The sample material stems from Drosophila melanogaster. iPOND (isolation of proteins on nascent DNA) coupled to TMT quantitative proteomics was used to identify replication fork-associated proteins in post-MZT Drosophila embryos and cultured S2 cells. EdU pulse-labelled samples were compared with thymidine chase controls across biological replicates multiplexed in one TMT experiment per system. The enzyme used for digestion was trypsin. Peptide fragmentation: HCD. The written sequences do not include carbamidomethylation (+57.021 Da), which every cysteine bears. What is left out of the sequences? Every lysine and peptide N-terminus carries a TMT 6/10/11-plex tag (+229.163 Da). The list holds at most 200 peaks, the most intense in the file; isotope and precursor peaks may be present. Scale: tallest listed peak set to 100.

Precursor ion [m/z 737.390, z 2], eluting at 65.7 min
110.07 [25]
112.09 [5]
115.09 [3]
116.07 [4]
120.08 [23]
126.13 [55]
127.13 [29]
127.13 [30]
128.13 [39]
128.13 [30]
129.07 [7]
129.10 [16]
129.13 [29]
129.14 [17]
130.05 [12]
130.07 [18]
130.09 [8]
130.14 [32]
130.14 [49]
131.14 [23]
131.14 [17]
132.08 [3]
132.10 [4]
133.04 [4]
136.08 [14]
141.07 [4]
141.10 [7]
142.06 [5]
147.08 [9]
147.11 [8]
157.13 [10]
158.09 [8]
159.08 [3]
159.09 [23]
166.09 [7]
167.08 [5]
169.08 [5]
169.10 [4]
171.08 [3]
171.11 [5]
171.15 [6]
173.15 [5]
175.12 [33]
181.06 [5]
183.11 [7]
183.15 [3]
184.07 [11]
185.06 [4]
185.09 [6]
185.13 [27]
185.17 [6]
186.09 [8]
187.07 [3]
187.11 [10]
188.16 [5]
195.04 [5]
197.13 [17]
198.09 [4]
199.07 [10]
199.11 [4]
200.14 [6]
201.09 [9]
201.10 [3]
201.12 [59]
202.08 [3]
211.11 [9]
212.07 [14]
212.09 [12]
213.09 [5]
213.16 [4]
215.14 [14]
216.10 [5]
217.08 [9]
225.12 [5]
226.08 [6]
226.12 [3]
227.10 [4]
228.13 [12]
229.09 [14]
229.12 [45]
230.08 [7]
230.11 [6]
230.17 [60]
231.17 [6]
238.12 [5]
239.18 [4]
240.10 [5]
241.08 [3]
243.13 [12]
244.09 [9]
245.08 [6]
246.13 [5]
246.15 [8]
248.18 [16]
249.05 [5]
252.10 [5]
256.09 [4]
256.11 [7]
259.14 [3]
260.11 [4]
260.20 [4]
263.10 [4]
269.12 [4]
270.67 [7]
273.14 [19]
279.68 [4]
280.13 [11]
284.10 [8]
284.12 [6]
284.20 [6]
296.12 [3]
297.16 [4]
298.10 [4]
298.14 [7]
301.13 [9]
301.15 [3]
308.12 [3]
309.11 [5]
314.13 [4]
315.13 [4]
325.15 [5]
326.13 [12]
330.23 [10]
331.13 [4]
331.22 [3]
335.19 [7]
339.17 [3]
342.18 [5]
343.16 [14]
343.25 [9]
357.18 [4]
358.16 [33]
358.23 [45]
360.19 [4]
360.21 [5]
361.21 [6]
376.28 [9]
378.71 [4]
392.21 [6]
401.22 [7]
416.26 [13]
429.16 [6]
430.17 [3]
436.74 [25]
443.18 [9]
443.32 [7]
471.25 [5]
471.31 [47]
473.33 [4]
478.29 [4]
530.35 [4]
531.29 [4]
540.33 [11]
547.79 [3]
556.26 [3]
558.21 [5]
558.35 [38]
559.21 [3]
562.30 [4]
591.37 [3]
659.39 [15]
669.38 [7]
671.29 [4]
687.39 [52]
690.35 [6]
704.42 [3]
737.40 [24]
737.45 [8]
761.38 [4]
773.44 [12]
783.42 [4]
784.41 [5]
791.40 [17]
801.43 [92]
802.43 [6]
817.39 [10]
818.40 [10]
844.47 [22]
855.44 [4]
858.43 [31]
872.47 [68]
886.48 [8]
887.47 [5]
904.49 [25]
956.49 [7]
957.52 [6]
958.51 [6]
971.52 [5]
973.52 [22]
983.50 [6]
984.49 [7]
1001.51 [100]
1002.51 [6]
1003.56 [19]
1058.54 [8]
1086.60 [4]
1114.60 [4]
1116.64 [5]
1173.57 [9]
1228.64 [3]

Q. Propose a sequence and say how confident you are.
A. QLSENAEINNL (99%)

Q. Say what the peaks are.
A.
ion	m/z
reporter ion	126.13
reporter ion	127.13
reporter ion	127.13
reporter ion	128.13
reporter ion	128.13
reporter ion	129.13
reporter ion	129.14
reporter ion	130.14
reporter ion	130.14
reporter ion	131.14
reporter ion	131.14
y1	132.10
y2-H2O	228.13
y2-NH3	229.12
intact tag	230.17
intact tag iso1	231.17
y2	246.15
internal ENA	315.13
a1	330.23
internal SEN	331.13
internal EIN-H2O	339.17
y3-H2O	342.18
y3-NH3	343.16
internal EIN	357.18
b1	358.23
y3	360.19
a2	443.32
b2	471.31
a3	530.35
b3-H2O	540.33
b3	558.35
a4	659.39
b4-H2O	669.38
b4	687.39
a5	773.44
b5-H2O	783.42
b5-NH3	784.41
b5	801.43
b5 iso1	802.43
a6	844.47
b6-NH3	855.44
b6	872.47
a7	973.52
b7-H2O	983.50
b7-NH3	984.49
b7	1001.51
b7 iso1	1002.51
a8	1086.60
b8	1114.60
b9	1228.64